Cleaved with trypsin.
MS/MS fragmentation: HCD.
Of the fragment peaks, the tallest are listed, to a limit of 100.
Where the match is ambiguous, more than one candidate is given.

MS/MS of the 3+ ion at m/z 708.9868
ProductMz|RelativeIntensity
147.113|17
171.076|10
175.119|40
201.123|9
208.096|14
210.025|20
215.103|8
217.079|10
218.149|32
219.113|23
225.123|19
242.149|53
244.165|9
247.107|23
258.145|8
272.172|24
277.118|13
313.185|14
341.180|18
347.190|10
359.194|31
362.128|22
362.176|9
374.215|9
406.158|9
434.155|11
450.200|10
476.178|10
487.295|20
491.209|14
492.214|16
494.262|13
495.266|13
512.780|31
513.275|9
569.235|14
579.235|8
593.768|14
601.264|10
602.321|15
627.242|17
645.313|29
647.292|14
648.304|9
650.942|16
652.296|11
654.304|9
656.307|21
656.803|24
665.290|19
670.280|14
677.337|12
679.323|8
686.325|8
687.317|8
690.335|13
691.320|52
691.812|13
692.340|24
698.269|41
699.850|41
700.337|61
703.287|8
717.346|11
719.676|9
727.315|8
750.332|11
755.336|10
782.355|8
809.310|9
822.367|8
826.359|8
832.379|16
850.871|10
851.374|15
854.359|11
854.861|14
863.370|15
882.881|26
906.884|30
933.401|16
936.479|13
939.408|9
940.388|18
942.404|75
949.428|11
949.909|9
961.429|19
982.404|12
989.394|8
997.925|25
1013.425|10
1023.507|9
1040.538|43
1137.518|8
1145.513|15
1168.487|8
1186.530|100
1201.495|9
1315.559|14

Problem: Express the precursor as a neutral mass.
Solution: The m/z less the proton mass (1.00728), all multiplied by 3, is 2123.939 Da.

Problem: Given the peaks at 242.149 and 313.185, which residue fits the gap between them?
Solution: The separation is 71.036, consistent with alanine (A) at residue mass 71.037.

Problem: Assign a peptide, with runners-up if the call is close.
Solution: LQASSEGHEPQEDDDLAQR
P(correct): 99%

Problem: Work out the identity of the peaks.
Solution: {"y1+": 175.119, "b2-NH3+": 225.123, "b2+": 242.149, "b3+": 313.185, "y3+": 374.215, "y4+": 487.295, "y10++": 593.768, "y5+": 602.321, "b12++": 647.292, "y6-NH3+": 700.337, "y6+": 717.346, "y13++": 755.336, "y7+": 832.379, "y15-H2O++": 854.359, "y15-NH3++": 854.861, "y15++": 863.370, "y16++": 906.884, "y17-H2O++": 933.401, "b9+": 939.408, "y17++": 942.404, "y8+": 961.429, "y18-NH3++": 997.925, "y10+": 1186.530, "y11+": 1315.559}

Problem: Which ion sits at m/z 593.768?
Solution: Peak m/z 593.768 -> y10++: the last 10 residues (PQEDDDLAQR), charge 2+.

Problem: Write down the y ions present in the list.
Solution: y1, y3, y4, y5, y6, y7, y8, y10, y11, y13, y15, y16 and y17.

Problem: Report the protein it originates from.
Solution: Small ribosomal subunit protein mS23 (Mrps23, Q8VE22), residues 145 to 163.

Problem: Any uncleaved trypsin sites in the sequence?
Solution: There are none.